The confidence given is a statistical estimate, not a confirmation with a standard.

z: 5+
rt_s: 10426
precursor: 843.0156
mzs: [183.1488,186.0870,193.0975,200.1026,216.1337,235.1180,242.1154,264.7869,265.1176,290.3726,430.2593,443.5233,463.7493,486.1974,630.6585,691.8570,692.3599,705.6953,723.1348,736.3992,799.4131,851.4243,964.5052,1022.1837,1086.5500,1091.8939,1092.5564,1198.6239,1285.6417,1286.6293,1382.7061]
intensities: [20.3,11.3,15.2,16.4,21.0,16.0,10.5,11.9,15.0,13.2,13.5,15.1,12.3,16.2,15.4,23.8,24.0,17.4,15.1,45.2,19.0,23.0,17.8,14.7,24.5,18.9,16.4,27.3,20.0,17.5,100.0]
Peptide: QAGYTGQMTPLEEGVRDYVQNYLSKPSPHLDTLAFER
Confidence: 90%
Alternative assignments: none found
Monoisotopic mass: 4210.0430 Da
Mass error: -0.3 ppm
Matched intensity: 62%
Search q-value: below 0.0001
Protein match: ADP-L-glycero-D-manno-heptose-6-epimerase (rfaD, Q8KCZ9)
Protein's organism: Chlorobaculum tepidum
Precursor neutral mass: 4210.042 Da
Ion assignments: [(736.3992, "y6"), (851.4243, "y7"), (964.5052, "y8"), (1198.6239, "y10"), (1285.6417, "y11"), (1382.7061, "y12"), (691.8570, "y12^2"), (799.4131, "y14^2"), (1091.8939, "y28^3"), (200.1026, "b2"), (186.0870, "internal-GQ"), (216.1337, "internal-SK"), (235.1180, "internal-PH"), (265.1176, "internal-YT"), (692.3599, "y12^2 isotope")]

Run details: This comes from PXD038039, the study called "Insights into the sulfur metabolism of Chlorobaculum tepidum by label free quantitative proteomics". Sample species: Chlorobaculum tepidum TLS. The sample: material: whole cell lysate; time: 40 hours post incubation. The proteins had been digested by trypsin. The technique used to fragment the peptides was HCD.